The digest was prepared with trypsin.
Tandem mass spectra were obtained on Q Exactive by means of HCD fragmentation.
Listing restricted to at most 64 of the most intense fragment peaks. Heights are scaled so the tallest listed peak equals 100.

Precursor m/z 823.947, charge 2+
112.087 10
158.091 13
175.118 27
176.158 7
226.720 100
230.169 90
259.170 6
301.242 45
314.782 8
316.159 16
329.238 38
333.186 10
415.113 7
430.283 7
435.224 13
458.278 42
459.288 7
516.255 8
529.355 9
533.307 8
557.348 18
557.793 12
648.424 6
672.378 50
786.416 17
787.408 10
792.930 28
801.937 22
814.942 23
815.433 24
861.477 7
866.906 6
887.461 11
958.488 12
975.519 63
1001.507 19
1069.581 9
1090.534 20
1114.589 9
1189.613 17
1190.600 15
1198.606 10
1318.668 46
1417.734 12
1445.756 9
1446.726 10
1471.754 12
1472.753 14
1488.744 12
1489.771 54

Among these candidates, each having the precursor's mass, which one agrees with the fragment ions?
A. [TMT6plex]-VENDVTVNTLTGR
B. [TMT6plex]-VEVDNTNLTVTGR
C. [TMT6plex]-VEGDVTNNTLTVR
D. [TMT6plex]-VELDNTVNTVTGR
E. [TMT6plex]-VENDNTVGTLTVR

Option B: [TMT6plex]-VEVDNTNLTVTGR. The counts of b and y ions that match are 10 for A, 17 for B, 6 for C, 9 for D and 7 for E.

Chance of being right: 0.99
Fragment matches:
immonium R-17	112.09
y1-17	158.09
y1	175.12
intact tag	230.17
a1	301.24
y3-17	316.16
b1	329.24
y3	333.19
a2	430.28
b2	458.28
b2 M+1	459.29
a3	529.36
y5	533.31
b3	557.35
b4	672.38
b5	786.42
b5 M+1	787.41
precursor-18^2	814.94
precursor-17^2	815.43
y8	861.48
b6	887.46
y9-17	958.49
y9	975.52
b7	1001.51
y10	1090.53
b8	1114.59
y11	1189.61
y11 M+1	1190.60
b9-17	1198.61
y12	1318.67
b12	1472.75